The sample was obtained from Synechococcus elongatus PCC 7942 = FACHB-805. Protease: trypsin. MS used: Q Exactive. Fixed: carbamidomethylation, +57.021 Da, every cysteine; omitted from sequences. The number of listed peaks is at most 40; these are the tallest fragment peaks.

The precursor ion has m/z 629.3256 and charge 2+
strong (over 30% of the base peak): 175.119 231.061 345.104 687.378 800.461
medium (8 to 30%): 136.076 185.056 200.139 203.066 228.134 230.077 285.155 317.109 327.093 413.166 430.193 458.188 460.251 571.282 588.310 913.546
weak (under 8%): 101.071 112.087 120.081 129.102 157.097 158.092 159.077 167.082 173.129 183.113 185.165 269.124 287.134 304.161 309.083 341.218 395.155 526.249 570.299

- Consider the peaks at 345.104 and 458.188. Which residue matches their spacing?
  Gap: 113.084 | Match: leucine or isoleucine (L/I) | Residue mass: 113.084

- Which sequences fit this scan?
  DDNIIVQGVER - 0.99

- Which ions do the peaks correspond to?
  101.071 immonium Q, 112.087 immonium R-NH3, 129.102 internal-GV-CO, 157.097 internal-GV, 158.092 y1-NH3, 175.119 y1, 200.139 internal-NI-CO, 203.066 a2, 228.134 internal-NI, 230.077 internal-DN, 231.061 b2, 285.155 internal-VQG, 287.134 y2-NH3, 304.161 y2, 317.109 a3, 327.093 b3-H2O, 341.218 internal-NII, 345.104 b3, 430.193 a4, 458.188 b4, 460.251 y4, 570.299 y5-H2O, 588.310 y5, 687.378 y6, 800.461 y7, 913.546 y8

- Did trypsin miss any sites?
  None were missed.

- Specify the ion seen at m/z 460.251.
  Peak m/z 460.251 -> y4: the last 4 residues (GVER), charge 1+.

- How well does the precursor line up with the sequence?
  Error in ppm: +0.5 (calculated m/z 629.3253).

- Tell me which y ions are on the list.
  y1, y2, y4, y5, y6, y7 and y8.